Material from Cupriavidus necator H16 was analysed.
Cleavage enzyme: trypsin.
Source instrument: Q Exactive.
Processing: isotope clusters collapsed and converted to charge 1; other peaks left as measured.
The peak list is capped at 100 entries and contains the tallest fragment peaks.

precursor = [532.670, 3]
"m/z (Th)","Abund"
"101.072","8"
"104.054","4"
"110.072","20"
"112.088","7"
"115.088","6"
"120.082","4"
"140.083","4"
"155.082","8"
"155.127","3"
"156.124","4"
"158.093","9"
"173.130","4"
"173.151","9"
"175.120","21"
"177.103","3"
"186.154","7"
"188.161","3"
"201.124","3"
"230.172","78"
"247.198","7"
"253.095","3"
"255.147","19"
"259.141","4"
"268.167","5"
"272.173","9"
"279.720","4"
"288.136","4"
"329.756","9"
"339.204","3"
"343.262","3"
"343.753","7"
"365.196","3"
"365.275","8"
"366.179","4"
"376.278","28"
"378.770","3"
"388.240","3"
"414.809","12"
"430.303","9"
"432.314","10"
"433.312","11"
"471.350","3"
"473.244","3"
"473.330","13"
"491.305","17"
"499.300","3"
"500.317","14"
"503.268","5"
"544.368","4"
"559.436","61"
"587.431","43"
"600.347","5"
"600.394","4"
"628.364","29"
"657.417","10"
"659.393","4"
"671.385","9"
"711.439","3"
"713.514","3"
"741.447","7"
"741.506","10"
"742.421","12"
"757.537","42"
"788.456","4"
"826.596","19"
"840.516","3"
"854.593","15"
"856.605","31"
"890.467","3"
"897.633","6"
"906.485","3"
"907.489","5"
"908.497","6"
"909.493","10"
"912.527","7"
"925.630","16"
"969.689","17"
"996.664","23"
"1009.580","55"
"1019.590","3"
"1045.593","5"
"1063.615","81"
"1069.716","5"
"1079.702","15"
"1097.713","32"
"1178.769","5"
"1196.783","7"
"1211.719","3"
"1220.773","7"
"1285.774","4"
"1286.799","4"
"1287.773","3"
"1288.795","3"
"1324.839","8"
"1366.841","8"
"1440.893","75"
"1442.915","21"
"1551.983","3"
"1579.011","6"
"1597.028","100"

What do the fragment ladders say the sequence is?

In neutral form, the 3+ precursor at m/z 532.670 has a mass of 1594.988 Da.

y ladder as read from the C-terminus, with water plus a proton (19.018) as the base:
y1 175.120: +156.102 = R
y2 272.173: +97.053 = P
y4 499.300: +227.127 = a mass that would fit A + R, or L/I + N, or Q + V
y5 600.347: +101.047 = T
y6 671.385: +71.038 = A
y7 742.421: +71.036 = A
y9 912.527: +170.106 = a mass that would fit A + V, or G + L/I
y10 1009.580: +97.053 = P
Last y -> MH+ (whole peptide): 586.42 = K(+229.16) with the terminal +229.16

b ions in order from the N-terminus, measured from a proton (1.007):
b1 587.431: +586.424 = K(+229.16) with the terminal +229.16
b3 741.506: +154.075 = a mass that would fit G + P
b4 854.593: +113.087 = L/I
b5 925.630: +71.037 = A
b6 996.664: +71.034 = A
b7 1097.713: +101.049 = T
b8 1196.783: +99.070 = V
b9 1324.839: +128.056 = Q
From the last b ion up to MH+ less water: 253.15 = a mass that would fit P + R

b 741.506 plus y 912.527 differs from the neutral mass plus two protons by 57.03 = G

Result: (+229.16)-K(+229.16)PGLAATVQPR, 1594.992 Da (calculated). These steps cannot tell L from I.

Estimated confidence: 99%
Annotation: Q immonium = 101.07, R-NH3 immonium = 112.09, y1-NH3 = 158.09, y1 = 175.12, intact tag = 230.17, y2-NH3 = 255.15, PGL internal = 268.17, y2 = 272.17, PGLA internal = 339.20, y4 = 499.30, a1 = 559.44, b1 = 587.43, y5 = 600.35, y6 = 671.39, a3 = 713.51, b3 = 741.51, y7 = 742.42, a4 = 826.60, b4 = 854.59, a5 = 897.63, y9 = 912.53, b5 = 925.63, b6 = 996.66, y10 = 1009.58, a7 = 1069.72, b7-H2O = 1079.70, b7 = 1097.71, b8-H2O = 1178.77, b8 = 1196.78, b9 = 1324.84